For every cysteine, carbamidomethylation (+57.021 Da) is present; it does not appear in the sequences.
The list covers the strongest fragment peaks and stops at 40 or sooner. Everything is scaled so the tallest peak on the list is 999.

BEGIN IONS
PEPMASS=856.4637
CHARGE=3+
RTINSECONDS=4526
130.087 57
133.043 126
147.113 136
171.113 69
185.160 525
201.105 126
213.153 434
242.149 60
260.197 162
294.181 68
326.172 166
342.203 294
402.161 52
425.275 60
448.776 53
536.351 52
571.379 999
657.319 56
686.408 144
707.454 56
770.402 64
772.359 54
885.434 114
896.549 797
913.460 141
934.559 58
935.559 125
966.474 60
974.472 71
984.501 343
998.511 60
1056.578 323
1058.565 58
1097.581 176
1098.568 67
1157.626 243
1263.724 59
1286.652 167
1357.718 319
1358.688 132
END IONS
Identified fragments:
147.113  y1+ +K
260.197  y2+ +L
571.379  y5+ +PTI
686.408  y6+ +D
896.549  y8+ +PL
448.776  y8++
1056.578  y9+ +C
1157.626  y10+ +T
1286.652  y11+ +E
1357.718  y12+ +A
342.203  b3+ +LVE
913.460  b10+
984.501  b11+ +A
1097.581  b12+ +L
130.087  y1-NH3+
326.172  int. PLD
425.275  int. PTIL
133.043  immonium C(cam)
Peptide matches:
1. LVEVSGADAAALLAETCPLDPTILK, probability 0.99
Modifications: only the fixed ones
Theoretical neutral mass: 2566.3564 Da
Precursor error: +5.0 ppm
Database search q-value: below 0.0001
Protein: aminomethyltransferase (gcvT, Q578L1)
Position in protein: 60-84
Taxon: Brucella abortus
Residues the ladder does not order: L1-E3, V4-A10, P18-L19, P21-I23

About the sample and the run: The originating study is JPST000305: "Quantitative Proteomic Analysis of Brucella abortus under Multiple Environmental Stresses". Material from Brucella abortus was analysed. The sample: strain: 104-M; material: cells. The peptides result from digestion with trypsin. The mass spectrometer used for acquisition was Q Exactive.